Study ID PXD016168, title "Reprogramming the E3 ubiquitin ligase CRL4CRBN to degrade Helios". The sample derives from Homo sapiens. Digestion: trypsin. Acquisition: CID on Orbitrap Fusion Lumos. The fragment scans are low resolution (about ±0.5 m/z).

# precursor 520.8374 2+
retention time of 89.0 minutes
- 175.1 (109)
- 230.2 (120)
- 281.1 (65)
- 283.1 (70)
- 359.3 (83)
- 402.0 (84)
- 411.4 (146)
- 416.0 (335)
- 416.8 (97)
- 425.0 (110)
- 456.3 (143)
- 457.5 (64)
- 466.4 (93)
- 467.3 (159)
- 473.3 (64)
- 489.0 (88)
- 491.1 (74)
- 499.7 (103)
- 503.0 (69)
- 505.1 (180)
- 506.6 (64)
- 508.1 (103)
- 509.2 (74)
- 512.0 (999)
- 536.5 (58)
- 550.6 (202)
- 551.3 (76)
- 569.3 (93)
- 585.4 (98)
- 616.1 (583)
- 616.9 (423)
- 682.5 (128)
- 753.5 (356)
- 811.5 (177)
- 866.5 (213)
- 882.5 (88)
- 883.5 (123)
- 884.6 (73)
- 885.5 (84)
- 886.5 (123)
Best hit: (+229.16)-PELLAIR (prob. 55%)
Precursor neutral mass: 1039.660 Da
Peak assignments: {"y1": 175.1, "y3": 359.3, "y5": 585.4, "b2": 456.3, "b3": 569.3, "b4": 682.5, "b5": 753.5, "b6": 866.5, "b3-H2O": 551.3, "p-H2O²⁺": 512.0}